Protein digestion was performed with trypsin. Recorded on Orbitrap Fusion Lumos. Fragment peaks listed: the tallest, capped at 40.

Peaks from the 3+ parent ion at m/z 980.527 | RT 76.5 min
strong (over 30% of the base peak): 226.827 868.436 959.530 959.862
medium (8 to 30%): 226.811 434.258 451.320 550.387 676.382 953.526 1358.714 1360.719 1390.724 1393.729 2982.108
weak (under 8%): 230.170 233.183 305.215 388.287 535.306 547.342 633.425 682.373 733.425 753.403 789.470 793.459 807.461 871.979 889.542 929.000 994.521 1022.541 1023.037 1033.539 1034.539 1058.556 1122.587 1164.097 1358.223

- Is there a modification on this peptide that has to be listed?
  Yes, it has a TMTpro tag on the N-terminus, a TMTpro tag on K7, oxidation on M15 and a TMTpro tag on K17.

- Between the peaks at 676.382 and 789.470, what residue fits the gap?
  The separation is 113.088, consistent with leucine or isoleucine (L/I) at residue mass 113.084.

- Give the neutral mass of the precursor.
  Neutral mass: 2938.559 Da; formula: (m/z − 1.00728) × 3.

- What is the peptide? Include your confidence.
  1. (tmtpro)-EIELEDK(tmtpro)FENMGAQM(ox)VK(tmtpro) (prob. 98%)

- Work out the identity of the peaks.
  451.320 → y1
550.387 → y2
434.258 → b1
547.342 → b2
676.382 → b3
789.470 → b4
1033.539 → b6
733.425 → b7++
1022.541 → b12++
633.425 → y3-CH4SO
889.542 → y6-CH4SO
305.215 → whole tag
1023.037 → b12++ M+1
1034.539 → b6 M+1